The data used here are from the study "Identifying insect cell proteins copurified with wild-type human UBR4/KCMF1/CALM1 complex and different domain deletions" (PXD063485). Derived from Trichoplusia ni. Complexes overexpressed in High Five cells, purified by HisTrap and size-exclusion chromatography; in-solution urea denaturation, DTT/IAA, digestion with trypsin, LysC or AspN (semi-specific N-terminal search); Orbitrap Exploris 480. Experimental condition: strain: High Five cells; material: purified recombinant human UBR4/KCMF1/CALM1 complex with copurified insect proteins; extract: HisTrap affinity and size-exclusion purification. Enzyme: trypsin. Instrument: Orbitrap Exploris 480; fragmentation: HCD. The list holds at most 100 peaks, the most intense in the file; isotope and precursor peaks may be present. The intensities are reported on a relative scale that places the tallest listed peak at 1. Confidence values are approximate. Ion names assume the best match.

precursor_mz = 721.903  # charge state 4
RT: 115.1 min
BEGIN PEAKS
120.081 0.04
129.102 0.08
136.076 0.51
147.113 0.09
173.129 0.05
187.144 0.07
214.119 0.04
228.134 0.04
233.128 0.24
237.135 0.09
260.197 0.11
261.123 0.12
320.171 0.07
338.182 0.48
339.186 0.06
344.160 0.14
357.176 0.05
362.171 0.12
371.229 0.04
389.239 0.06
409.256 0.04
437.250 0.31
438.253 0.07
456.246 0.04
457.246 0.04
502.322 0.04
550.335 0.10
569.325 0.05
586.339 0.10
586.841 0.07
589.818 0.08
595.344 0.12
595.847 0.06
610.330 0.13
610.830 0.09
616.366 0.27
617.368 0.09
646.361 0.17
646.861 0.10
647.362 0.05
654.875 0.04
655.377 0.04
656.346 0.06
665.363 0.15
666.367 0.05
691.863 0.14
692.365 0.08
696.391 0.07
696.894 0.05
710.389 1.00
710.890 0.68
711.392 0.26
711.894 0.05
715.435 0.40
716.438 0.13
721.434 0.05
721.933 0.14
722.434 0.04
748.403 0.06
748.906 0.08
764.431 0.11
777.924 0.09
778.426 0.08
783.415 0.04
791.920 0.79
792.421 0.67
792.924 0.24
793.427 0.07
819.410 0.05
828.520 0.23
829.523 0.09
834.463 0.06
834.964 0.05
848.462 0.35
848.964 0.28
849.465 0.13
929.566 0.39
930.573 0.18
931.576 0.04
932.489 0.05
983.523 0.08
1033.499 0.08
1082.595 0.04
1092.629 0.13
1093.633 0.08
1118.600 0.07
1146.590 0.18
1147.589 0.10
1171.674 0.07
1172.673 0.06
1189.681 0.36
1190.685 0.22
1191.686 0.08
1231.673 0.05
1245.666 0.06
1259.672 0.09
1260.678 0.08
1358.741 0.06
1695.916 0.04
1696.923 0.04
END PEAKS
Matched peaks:
147.113 → y1
260.197 → y2
389.239 → y3
502.322 → y4
616.366 → y5
715.435 → y6
828.520 → y7
929.566 → y8
1092.629 → y9
1189.681 → y10
595.344 → y10^2+
338.182 → b3
437.250 → b4
550.335 → b5
665.363 → b6
764.431 → b7
589.818 → b11^2+
646.361 → b12^2+
710.389 → b13^2+
791.920 → b14^2+
1695.916 → b15
848.462 → b15^2+
129.102 → y1-H2O
371.229 → y3-H2O
1171.674 → y10-H2O
586.339 → y10-H2O^2+
320.171 → b3-H2O
173.129 → a2
409.256 → a4
214.119 → internal VN
228.134 → internal NL
233.128 → internal PY-CO
237.135 → internal HV
261.123 → internal PY
344.160 → internal PYT-H2O
357.176 → internal NLE
362.171 → internal PYT
456.246 → internal VNLE
136.076 → Y immonium
339.186 → b3 isotope
438.253 → b4 isotope
586.841 → y10-H2O^2+ isotope
595.847 → y10^2+ isotope
617.368 → y5 isotope
646.861 → b12^2+ isotope
647.362 → b12^2+ 2nd isotope
666.367 → b6 isotope
710.890 → b13^2+ isotope
711.392 → b13^2+ 2nd isotope
711.894 → b13^2+ 3rd isotope
716.438 → y6 isotope
792.421 → b14^2+ isotope
792.924 → b14^2+ 2nd isotope
793.427 → b14^2+ 3rd isotope
829.523 → y7 isotope
848.964 → b15^2+ isotope
849.465 → b15^2+ 2nd isotope
930.573 → y8 isotope
931.576 → y8 2nd isotope
1093.633 → y9 isotope
1172.673 → y10-H2O isotope
1190.685 → y10 isotope
1191.686 → y10 2nd isotope
1696.923 → b15 isotope
Proposed peptides: {"SLHVLDVSGNRLQYLPYTLVNLELK": 0.99}
Chemical formula: C132H214N34O38 | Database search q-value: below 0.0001 | Protein: Protein lap4 isoform X1 (LOC113496801, A0A7E5VUW9) | Protein positions: 359-383 | Organism: Trichoplusia ni | Neutral mass: 2883.583 Da | Residues whose order the peaks leave open: S1-H3, S8-R11